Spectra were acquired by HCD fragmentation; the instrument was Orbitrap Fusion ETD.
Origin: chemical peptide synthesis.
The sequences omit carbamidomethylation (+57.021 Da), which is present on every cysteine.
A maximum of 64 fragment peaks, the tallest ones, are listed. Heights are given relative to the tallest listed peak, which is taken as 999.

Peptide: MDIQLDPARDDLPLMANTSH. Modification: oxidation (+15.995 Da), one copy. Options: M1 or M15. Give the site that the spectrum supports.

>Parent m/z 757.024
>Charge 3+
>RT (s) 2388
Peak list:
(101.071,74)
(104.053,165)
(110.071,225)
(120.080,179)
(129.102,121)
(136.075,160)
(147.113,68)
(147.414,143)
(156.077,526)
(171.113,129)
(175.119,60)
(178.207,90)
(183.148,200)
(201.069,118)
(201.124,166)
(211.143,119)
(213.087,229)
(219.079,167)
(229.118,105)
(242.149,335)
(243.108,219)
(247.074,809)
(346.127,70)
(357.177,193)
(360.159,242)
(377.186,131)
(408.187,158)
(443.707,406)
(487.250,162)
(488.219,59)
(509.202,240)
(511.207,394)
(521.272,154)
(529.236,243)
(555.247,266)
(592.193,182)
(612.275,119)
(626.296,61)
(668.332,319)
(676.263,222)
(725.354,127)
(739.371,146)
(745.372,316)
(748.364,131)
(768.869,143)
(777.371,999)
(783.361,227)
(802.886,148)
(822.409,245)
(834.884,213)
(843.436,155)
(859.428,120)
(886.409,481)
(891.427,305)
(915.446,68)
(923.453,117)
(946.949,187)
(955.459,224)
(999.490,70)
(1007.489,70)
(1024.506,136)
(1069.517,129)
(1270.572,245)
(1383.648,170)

M15 accounts for b2 at 247.074, y14^2 at 777.371 and y8 at 886.409, which M1 cannot do. The site turns out to be M15: MDIQLDPARDDLPLM[Oxidation]ANTSH.

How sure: 99%
Explained peaks: 156.08 -> y1 | 243.11 -> y2 | 529.24 -> y5 | 886.41 -> y8 | 443.71 -> y8^2 | 999.49 -> y9 | 777.37 -> y14^2 | 834.88 -> y15^2 | 891.43 -> y16^2 | 955.46 -> y17^2 | 1069.52 -> y19^2 | 247.07 -> b2 | 360.16 -> b3 | 488.22 -> b4 | 1270.57 -> b11 | 1383.65 -> b12 | 612.28 -> y6-CH4SO | 725.35 -> y7-CH4SO | 822.41 -> y8-CH4SO | 745.37 -> y14-CH4SO^2 | 802.89 -> y15-CH4SO^2 | 859.43 -> y16-CH4SO^2 | 923.45 -> y17-CH4SO^2 | 946.95 -> y17-NH3^2 | 219.08 -> a2 | 183.15 -> internal-LP-CO | 201.12 -> internal-DI-CO | 211.14 -> internal-LP | 213.09 -> internal-DP | 229.12 -> internal-DI | 242.15 -> internal-IQ | 357.18 -> internal-DIQ | 555.25 -> internal-PARDD | 668.33 -> internal-PARDDL | 101.07 -> immonium Q | 104.05 -> immonium M | 110.07 -> immonium H